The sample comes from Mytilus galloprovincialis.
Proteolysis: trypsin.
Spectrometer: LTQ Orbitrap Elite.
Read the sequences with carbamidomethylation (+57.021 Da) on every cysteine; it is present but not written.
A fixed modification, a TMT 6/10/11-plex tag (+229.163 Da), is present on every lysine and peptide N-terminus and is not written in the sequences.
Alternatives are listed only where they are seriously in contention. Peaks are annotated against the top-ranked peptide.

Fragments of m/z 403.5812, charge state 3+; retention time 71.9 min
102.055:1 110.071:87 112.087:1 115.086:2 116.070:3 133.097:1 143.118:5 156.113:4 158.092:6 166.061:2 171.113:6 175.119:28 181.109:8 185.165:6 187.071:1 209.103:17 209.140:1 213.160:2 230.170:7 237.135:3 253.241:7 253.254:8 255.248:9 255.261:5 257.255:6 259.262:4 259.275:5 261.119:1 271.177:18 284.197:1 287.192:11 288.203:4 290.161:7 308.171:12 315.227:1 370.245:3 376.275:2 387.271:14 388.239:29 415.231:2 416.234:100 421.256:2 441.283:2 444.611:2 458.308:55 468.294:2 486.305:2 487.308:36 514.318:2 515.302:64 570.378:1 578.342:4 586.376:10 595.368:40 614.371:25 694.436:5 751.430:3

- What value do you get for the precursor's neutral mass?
  Subtract 1.00728 from the m/z and multiply the result by 3: 1207.722 Da.

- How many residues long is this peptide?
  A total of 9 residues.

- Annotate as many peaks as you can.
  m/z 175.119: y1
m/z 288.203: y2
m/z 387.271: y3
m/z 458.308: y4
m/z 595.368: y5
m/z 694.436: y6
m/z 287.192: b1
m/z 416.234: b2
m/z 515.302: b3
m/z 614.371: b4
m/z 751.430: b5
m/z 158.092: y1-17
m/z 271.177: y2-17
m/z 370.245: y3-17
m/z 441.283: y4-17
m/z 578.342: y5-17
m/z 388.239: a2
m/z 487.308: a3
m/z 586.376: a4
m/z 143.118: int. AV-28
m/z 171.113: int. AV
m/z 181.109: int. HA-28
m/z 185.165: int. VI-28
m/z 209.103: int. HA
m/z 209.140: int. VH-28
m/z 213.160: int. VI
m/z 237.135: int. VH
m/z 284.197: int. AVI
m/z 308.171: int. VHA
m/z 421.256: int. HAVI
m/z 102.055: imm. E
m/z 110.071: imm. H
m/z 112.087: imm. R-17
m/z 230.170: intact tag

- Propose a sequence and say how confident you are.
  GEVVHAVIR (confident, 99%)

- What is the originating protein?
  Uncharacterized protein (MGAL_10B016697, A0A8B6FPE6), residues 236 to 244.

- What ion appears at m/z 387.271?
  The ion at m/z 387.271 is y3, corresponding to the last 3 residues (VIR), charge 1+.

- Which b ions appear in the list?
  b1, b2, b3, b4 and b5.